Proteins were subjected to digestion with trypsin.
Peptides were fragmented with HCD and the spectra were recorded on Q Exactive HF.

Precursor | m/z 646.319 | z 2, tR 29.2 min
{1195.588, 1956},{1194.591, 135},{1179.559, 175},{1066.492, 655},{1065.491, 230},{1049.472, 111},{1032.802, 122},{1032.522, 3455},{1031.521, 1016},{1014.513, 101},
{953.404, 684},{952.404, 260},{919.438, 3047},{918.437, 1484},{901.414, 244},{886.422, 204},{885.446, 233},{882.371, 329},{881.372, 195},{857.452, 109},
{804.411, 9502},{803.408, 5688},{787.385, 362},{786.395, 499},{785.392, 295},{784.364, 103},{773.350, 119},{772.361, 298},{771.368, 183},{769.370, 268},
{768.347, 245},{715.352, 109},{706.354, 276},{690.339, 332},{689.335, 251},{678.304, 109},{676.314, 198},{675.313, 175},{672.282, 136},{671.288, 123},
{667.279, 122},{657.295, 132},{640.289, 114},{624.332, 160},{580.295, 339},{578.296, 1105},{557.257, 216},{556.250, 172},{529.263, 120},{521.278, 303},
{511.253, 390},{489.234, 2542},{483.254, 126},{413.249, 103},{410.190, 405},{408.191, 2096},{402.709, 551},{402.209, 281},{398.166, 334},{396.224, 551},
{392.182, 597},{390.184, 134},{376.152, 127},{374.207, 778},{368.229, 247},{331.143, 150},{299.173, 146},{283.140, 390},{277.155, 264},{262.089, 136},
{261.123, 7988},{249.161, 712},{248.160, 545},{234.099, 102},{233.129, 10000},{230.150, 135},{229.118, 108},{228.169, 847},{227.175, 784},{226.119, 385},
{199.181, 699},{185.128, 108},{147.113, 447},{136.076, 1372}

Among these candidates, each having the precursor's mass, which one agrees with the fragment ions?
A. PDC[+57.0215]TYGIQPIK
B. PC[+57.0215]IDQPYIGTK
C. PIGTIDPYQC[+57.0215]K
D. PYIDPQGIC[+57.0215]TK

(D)
b and y ions matched: 2 for A, 3 for B, 3 for C and 15 for D.

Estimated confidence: near certain
Fragment annotation: 136.076 (Imm-Y); 147.113 (y1+); 226.119 (PQ internal); 229.118 (ID internal); 230.150 (y2-H2O+); 233.129 (a2+); 248.160 (y2+); 249.161 (YI-CO internal); 261.123 (b2+); 277.155 (YI internal); 283.140 (PQG internal); 299.173 (QGI internal); 331.143 (GIC[+57.0215] internal); 374.207 (b3+); 390.184 (y3-H2O+); 392.182 (YID internal); 396.224 (PQGI internal); 398.166 (DPQG internal); 402.209 (y7++); 408.191 (y3+); 489.234 (b4+); 521.278 (y4+); 578.296 (y5+); 689.335 (y6-NH3+); 706.354 (y6+); 771.368 (b7+); 785.392 (y7-H2O+); 803.408 (y7+); 901.414 (y8-NH3+); 918.437 (y8+); 1031.521 (y9+); 1194.591 (y10+)